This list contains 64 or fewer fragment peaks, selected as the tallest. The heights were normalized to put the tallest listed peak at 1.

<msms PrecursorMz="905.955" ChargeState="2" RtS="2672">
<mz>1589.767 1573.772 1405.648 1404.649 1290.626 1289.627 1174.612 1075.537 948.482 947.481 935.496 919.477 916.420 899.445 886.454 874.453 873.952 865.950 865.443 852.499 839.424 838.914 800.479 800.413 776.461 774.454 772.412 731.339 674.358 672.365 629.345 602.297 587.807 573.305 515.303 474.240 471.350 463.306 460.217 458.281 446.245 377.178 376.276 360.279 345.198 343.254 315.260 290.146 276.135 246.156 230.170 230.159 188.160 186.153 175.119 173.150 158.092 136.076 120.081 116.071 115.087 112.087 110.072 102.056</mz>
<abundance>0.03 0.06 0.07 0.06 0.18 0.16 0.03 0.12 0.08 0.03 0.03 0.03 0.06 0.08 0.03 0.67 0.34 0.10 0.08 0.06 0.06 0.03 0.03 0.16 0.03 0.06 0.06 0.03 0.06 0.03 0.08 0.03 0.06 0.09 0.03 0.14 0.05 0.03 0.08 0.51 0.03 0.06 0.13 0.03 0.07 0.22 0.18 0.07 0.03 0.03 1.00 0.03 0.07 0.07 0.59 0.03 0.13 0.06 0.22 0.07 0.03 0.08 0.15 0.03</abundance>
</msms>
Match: (tmt)-IDGNGNFQVLM(ox)SDR [99%]
Mods: a TMT 6/10/11-plex tag on the N-terminus and oxidation on M11
Cleavages seen: 11 of 13
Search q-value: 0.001
Protein match: von Willebrand factor (Vwf, Q8CIZ8)
Location: 140-153
Order taken from the database: G5-N6, L10-M11
Assigned peaks: 112.087 is imm R-17, 120.081 is imm F, 158.092 is y(1)-17, 175.119 is y(1), 230.170 is intact tag, 290.146 is y(2), 315.260 is a(1), 343.254 is b(1), 377.178 is y(3), 458.281 is b(2), 460.217 is y(4)-64, 515.303 is b(3), 629.345 is b(4), 672.365 is y(6)-64, 772.412 is a(6), 800.413 is b(6), 873.952 is prec-64^2+, 874.453 is prec-64^2+ iso1, 947.481 is b(7), 1075.537 is b(8), 1174.612 is b(9), 1289.627 is y(12)-64, 1290.626 is y(12)-64 iso1, 1404.649 is y(13)-64, 1405.648 is y(13)-64 iso1

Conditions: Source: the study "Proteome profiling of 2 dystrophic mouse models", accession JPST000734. The sample material stems from Mus musculus. Sample conditions: strain: C57BL/6 background; material: tibialis anterior muscle; health: mixed: healthy and Duchenne muscular dystrophy models; multiplexed genotypes: wild type, mdx, mdx52 (3 mice each); fraction: IEF fraction 21. Cleavage enzyme: trypsin. The fragmentation method was HCD, and the measurements were made on Q Exactive.